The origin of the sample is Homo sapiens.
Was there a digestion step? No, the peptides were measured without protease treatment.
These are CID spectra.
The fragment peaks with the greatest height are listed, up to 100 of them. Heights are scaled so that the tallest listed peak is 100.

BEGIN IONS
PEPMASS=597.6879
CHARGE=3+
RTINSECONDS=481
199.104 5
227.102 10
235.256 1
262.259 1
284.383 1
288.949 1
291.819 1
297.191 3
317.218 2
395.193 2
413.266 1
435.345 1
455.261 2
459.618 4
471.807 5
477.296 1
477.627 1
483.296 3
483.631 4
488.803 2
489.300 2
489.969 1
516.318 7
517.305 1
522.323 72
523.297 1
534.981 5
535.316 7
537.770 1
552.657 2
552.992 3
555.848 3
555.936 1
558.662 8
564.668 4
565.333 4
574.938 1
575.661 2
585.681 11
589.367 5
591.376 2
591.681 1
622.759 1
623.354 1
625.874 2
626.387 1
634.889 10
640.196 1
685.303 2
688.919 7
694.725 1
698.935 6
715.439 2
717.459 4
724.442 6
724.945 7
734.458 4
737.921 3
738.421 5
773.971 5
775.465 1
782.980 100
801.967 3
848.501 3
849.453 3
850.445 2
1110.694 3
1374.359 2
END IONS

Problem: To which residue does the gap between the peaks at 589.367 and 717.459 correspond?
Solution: A residue mass of 128.095, that of lysine (K), matches the observed gap of 128.092.

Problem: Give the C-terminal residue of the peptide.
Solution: Valine (V)

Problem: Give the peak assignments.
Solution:
* 199.104 = a2
* 227.102 = b2
* 297.191 = internal-PAK
* 317.218 = y3
* 395.193 = b4
* 455.261 = internal-PAKSA
* 471.807 = y9 2+
* 489.969 = y15 3+
* 522.323 = y16 3+
* 523.297 = b5
* 555.848 = y11 2+
* 565.333 = y17 3+
* 589.367 = y6
* 591.376 = y12 2+
* 591.681 = p-H2O 3+
* 625.874 = y13-H2O 2+
* 634.889 = y13 2+
* 698.935 = y14 2+
* 717.459 = y7
* 734.458 = y15 2+
* 737.921 = b15 2+
* 738.421 = b15 2+ M+1
* 773.971 = y16-H2O 2+
* 782.980 = y16 2+
* 801.967 = b16 2+
* 849.453 = b9
* 1110.694 = y11

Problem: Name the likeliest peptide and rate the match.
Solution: PEPAKSAPAPKKGSKKAV
Probability correct: 0.99
Alternative assignments: -